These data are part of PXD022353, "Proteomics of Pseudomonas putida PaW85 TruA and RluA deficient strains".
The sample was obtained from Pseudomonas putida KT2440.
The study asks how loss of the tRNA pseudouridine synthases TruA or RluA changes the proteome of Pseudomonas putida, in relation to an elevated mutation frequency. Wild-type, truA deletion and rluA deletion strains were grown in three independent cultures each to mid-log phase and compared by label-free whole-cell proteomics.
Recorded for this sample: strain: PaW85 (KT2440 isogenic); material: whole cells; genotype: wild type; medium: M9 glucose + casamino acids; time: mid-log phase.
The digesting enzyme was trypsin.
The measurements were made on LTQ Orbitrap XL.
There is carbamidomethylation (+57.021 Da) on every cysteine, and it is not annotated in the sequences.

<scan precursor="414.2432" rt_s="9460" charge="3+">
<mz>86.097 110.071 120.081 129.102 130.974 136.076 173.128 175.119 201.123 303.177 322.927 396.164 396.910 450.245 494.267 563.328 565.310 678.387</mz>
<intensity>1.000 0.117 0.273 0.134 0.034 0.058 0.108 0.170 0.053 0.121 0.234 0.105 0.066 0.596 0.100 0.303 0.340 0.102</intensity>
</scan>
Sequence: THALAALLFQR
Confidence in the match: 99%
Could also be: -
Modified residues: none; Elemental formula: C57H93N17O14; Share of listed intensity explained: 80%; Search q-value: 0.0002; Source protein: Universal stress protein family (PP_2648, Q88JK1); Protein's organism: Pseudomonas putida
Annotated peaks:
86.097  imm L/I
450.245  y_3
565.310  b_6
563.328  y_4
120.081  imm F
175.119  y_1
303.177  y_2
110.071  imm H
678.387  b_7
494.267  b_5